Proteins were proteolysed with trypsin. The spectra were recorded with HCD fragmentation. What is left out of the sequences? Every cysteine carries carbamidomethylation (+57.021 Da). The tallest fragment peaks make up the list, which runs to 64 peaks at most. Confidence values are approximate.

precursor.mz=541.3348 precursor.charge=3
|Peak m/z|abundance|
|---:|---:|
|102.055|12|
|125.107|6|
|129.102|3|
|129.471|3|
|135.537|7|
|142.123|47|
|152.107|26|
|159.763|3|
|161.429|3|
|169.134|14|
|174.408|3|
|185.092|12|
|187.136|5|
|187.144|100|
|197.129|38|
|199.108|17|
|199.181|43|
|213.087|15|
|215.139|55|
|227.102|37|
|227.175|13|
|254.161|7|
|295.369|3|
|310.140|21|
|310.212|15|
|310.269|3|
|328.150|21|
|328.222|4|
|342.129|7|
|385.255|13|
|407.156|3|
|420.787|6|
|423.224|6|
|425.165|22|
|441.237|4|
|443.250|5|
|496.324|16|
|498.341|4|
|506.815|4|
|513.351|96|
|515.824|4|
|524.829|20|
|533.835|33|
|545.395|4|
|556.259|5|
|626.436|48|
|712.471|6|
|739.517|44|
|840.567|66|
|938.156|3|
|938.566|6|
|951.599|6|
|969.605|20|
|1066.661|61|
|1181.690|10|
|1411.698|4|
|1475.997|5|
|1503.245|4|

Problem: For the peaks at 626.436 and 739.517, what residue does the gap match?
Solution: Measured gap 113.081 versus residue mass 113.084: a match to leucine or isoleucine (L/I).

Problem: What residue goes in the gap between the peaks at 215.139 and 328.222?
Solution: The gap amounts to 113.083; the matching residue is leucine or isoleucine (L/I) at residue mass 113.084.

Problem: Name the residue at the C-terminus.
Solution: It is lysine (K).

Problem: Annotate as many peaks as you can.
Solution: 513.351 (y(4)), 626.436 (y(5) +L), 739.517 (y(6) +L), 840.567 (y(7) +T), 420.787 (y(7)^2+), 969.605 (y(8) +E), 1066.661 (y(9) +P), 533.835 (y(9)^2+), 1181.690 (y(10) +D), 215.139 (b(2) +LT), 328.222 (b(3) +L), 129.102 (y(1)-H2O), 496.324 (y(4)-NH3), 951.599 (y(8)-H2O), 524.829 (y(9)-H2O^2+), 197.129 (b(2)-H2O), 310.212 (b(3)-H2O), 187.144 (a(2)), 185.092 (internal-DP-CO), 199.108 (internal-PE-CO), 199.181 (internal-LI-CO), 213.087 (internal-DP), 227.102 (internal-PE), 227.175 (internal-LI), 254.161 (internal-PR), 310.140 (internal-PET-H2O), 328.150 (internal-PET), 342.129 (internal-DPE), 441.237 (internal-PETL), 443.250 (internal-TLID), 102.055 (imm E)

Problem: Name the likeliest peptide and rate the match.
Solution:
#1 LTLIDPETLLPRLK (99%)

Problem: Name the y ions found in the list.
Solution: y4, y5, y6, y7, y8, y9 and y10.

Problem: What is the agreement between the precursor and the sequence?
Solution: The calculated value is m/z 541.3344, and the resulting error is +0.7 ppm.

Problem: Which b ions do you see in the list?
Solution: b2 and b3.

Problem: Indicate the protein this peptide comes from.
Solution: Cullin-associated NEDD8-dissociated protein 1 (Cand1, Q6ZQ38), residues 958 to 971.